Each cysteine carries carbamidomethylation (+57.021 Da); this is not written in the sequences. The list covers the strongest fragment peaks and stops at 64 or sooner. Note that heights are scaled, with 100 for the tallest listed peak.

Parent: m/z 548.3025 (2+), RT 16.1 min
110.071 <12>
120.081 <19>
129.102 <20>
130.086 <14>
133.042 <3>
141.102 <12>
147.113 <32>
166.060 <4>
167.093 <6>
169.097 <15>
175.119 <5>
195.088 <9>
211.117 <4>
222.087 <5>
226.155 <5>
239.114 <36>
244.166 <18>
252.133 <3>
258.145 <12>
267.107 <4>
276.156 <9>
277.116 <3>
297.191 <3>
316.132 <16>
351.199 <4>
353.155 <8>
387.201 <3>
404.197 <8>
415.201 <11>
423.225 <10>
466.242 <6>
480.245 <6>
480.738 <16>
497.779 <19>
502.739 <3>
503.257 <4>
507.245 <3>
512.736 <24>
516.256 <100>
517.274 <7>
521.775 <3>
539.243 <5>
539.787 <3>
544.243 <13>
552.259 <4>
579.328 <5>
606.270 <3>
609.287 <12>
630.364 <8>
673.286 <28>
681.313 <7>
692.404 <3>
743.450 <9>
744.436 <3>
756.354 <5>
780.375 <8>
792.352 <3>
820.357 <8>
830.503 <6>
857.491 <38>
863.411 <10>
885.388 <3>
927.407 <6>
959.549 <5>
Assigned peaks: 147.11 -> y1; 244.17 -> y2; 404.20 -> y3; 630.36 -> y5; 743.45 -> y6; 857.49 -> y7; 497.78 -> y8(2+); 239.11 -> b2; 353.16 -> b3; 466.24 -> b4; 579.33 -> b5; 692.40 -> b6; 129.10 -> y1-18; 130.09 -> y1-17; 226.16 -> y2-18; 211.12 -> a2; 539.79 -> prec-17(2+); 110.07 -> imm H; 133.04 -> imm C(cam)
Possible identities:
#1 THNLLLCPK 99%
Elemental formula: C48H82N14O13S
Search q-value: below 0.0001
Precursor neutral mass: 1094.590 Da
Order not fixed by the main ion series: none

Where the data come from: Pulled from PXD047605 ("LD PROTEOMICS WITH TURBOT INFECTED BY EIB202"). Biological source: Scophthalmus maximus. Cleaved with trypsin. Run on Q Exactive HF, fragmented with HCD.